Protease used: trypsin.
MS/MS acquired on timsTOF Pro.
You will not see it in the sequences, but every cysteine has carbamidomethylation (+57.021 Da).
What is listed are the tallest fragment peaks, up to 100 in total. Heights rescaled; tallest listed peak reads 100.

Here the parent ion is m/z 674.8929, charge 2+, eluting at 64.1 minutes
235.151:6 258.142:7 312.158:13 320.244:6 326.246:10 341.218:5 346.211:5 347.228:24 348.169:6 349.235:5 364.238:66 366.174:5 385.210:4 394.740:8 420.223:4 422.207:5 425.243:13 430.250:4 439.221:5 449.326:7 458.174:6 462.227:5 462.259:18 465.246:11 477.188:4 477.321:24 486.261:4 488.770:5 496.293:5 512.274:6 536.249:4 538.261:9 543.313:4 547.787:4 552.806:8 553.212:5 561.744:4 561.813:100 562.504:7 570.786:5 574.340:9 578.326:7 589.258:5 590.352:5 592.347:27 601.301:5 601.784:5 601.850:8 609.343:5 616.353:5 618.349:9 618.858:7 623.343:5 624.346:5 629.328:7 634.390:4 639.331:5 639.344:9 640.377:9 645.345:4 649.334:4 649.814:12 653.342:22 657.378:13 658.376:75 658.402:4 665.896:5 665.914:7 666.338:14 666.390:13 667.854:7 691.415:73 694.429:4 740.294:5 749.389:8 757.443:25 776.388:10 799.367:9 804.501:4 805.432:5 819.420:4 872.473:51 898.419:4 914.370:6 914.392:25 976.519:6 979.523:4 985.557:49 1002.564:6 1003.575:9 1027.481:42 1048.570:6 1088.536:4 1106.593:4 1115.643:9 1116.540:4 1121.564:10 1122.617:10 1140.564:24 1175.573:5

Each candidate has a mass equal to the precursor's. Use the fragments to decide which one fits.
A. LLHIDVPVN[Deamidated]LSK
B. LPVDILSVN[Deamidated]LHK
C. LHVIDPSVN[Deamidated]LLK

The answer is LLHIDVPVN[Deamidated]LSK, option A.

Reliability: very high, 99%
Annotated peaks: 312.16 is internal DVP, 346.21 is b(6)^2, 347.23 is y(3), 364.24 is b(3), 394.74 is b(7)^2, 425.24 is internal IDVP, 449.33 is a(4), 462.26 is y(4), 465.25 is internal HIDV, 477.32 is b(4), 512.27 is internal PVN[Deamidated]LS, 543.31 is y(5)-18, 552.81 is y(10)-18^2, 561.81 is y(10)^2, 574.34 is b(5)-18, 592.35 is b(5), 601.85 is b(11)^2, 609.34 is y(11)-18^2, 618.35 is y(11)^2, 640.38 is y(6)-18, 658.38 is y(6), 665.90 is precursor-18^2, 666.39 is precursor-17^2, 691.42 is b(6), 757.44 is y(7), 872.47 is y(8), 985.56 is y(9), 1002.56 is b(9), 1115.64 is b(10), 1122.62 is y(10)